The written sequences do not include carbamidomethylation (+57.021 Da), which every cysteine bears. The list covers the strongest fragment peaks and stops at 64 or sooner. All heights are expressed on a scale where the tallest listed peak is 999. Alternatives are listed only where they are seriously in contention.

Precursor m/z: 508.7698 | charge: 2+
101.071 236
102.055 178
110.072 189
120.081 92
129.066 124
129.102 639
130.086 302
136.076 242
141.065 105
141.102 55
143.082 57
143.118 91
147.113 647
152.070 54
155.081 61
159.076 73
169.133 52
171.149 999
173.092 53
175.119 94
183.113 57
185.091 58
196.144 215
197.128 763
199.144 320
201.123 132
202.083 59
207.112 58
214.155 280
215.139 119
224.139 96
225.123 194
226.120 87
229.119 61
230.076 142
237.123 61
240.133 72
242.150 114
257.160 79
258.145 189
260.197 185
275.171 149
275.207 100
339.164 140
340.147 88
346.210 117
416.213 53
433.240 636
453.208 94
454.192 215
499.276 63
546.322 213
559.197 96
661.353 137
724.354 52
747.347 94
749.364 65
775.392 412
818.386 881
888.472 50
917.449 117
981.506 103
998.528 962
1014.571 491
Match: QLNDISAQK (confidence 99%)
Matched intensity: 39%; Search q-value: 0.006; From protein: Myosin heavy chain, fast skeletal muscle (zgc:66156, A0AB32TF38); Location: 1272-1280; Species: Danio rerio; Residues the ladder does not order: none
Fragment ions: 147.113 [y1], 275.171 [y2], 346.210 [y3], 433.240 [y4], 546.322 [y5], 661.353 [y6], 775.392 [y7], 888.472 [y8], 242.150 [b2], 129.102 [y1-H2O], 130.086 [y1-NH3], 257.160 [y2-H2O], 258.145 [y2-NH3], 416.213 [y4-NH3], 224.139 [b2-H2O], 225.123 [b2-NH3], 339.164 [b3-NH3], 453.208 [b4-H2O], 454.192 [b4-NH3], 724.354 [b7-H2O], 101.071 [a1], 214.155 [a2]

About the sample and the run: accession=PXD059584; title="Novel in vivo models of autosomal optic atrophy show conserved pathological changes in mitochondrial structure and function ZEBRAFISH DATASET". The sample was obtained from Danio rerio. Sample conditions: material: larval heads. The sample was digested using trypsin. The measurements were made on Q Exactive. These are deconvoluted peaks, so an ion of higher charge, the precursor included, can appear at its 1+ m/z.